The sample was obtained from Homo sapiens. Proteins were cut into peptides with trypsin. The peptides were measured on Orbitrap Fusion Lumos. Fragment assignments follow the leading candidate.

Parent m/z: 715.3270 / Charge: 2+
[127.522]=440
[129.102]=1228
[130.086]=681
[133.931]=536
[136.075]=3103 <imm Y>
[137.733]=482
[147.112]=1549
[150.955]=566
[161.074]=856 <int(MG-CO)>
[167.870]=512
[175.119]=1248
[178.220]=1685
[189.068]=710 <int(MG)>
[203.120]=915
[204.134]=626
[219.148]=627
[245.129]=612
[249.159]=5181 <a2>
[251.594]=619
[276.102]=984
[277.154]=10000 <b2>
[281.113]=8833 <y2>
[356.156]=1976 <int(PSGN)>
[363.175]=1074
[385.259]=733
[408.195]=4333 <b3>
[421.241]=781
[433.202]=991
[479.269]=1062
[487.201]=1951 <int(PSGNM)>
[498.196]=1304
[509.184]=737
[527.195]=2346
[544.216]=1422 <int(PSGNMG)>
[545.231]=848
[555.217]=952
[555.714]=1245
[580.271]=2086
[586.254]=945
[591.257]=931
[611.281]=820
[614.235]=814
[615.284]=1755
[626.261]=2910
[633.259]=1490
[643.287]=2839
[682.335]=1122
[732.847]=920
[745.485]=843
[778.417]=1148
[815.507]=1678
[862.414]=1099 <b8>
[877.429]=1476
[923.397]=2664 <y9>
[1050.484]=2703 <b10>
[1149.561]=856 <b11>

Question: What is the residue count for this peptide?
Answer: Peptide length = 13 residues.

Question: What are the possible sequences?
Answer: YIMVPSGNMGVFD (near certain, 99%)

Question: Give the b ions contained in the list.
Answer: b2, b3, b8, b10 and b11.

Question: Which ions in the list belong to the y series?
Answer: y2 and y9.

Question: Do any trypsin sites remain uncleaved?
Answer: None.